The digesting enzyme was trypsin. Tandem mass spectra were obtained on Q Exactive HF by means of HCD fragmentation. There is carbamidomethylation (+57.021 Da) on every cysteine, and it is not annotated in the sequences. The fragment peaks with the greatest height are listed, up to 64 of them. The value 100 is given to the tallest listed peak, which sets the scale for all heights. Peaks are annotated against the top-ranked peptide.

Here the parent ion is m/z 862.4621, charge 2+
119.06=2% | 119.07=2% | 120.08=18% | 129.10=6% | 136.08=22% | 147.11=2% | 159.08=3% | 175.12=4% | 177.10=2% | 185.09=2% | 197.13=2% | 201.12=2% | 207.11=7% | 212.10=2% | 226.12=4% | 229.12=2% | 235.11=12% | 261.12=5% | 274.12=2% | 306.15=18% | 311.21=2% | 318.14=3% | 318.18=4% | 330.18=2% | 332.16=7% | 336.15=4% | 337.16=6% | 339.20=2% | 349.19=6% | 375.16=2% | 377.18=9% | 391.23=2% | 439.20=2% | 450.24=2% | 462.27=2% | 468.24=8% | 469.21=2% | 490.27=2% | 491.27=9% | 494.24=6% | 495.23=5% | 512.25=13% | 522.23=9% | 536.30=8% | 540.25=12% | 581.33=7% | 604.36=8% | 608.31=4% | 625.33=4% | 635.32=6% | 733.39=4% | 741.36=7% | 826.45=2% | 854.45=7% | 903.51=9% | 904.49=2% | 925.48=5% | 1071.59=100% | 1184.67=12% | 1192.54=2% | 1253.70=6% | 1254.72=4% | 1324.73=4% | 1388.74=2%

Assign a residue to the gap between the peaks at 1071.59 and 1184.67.
The observed gap, 113.08, agrees with the residue mass of leucine or isoleucine (L/I), 113.08.

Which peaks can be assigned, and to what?
y1 +K (147.11), y4 +CLA (491.27), y5 +L (604.36), y6 +E (733.39), y8 +GL (903.51), y10 +PA (1071.59), y10(2+) (536.30), y11 +I (1184.67), b2 +YA (235.11), b3 +T (336.15), b5 +GF (540.25), y1-H2O (129.10), y2-NH3 (201.12), b3-H2O (318.14), b4-H2O (375.16), b5-H2O (522.23), b6-H2O (635.32), a2 (207.11), a5 (512.25), internal TG (159.08), internal PAG (226.12), internal LC (274.12), internal TGF (306.15), internal GFI (318.18), internal IPAG (339.20), internal ATGF (377.18), internal PAGLE (468.24), internal PAGLEL (581.33), imm. F (120.08), imm. Y (136.08)

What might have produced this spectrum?
1. YATGFIPAGLELCLAK (confidence 99%)

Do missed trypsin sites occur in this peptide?
No, none.